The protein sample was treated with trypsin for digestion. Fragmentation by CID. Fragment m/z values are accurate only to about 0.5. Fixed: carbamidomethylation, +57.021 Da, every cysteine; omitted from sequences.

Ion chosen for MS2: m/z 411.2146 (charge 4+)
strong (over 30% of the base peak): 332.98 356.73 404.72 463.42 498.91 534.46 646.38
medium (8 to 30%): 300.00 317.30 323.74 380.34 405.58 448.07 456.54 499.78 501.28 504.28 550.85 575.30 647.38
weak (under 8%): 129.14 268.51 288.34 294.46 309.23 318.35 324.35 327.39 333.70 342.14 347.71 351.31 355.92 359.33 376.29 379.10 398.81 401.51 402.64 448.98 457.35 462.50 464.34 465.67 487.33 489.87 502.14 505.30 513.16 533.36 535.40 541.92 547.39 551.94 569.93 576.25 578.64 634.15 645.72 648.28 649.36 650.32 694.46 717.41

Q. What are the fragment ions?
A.
- y1-H2O, 129.14
- y6²⁺, 323.74
- b9³⁺, 332.98
- b10³⁺, 356.73
- y3, 376.29
- b11³⁺, 380.34
- b8²⁺, 463.42
- b9²⁺, 498.91
- y4, 504.28
- y4 iso1, 505.30
- b10²⁺, 534.46
- b11²⁺, 569.93
- y5, 575.30
- y5 iso1, 576.25
- y6, 646.38
- y6 iso1, 647.38
- y7, 717.41

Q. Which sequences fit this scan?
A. KDHISACIAAAQQTK - secure, 99%

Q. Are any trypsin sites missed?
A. Count: 1. Location: after K1.

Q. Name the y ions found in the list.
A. y3, y4, y5, y6 and y7.

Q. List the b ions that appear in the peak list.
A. b8, b9, b10 and b11.

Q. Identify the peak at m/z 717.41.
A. The signal at m/z 717.41 is annotated y7: the last 7 residues (AAAQQTK), charge 1+.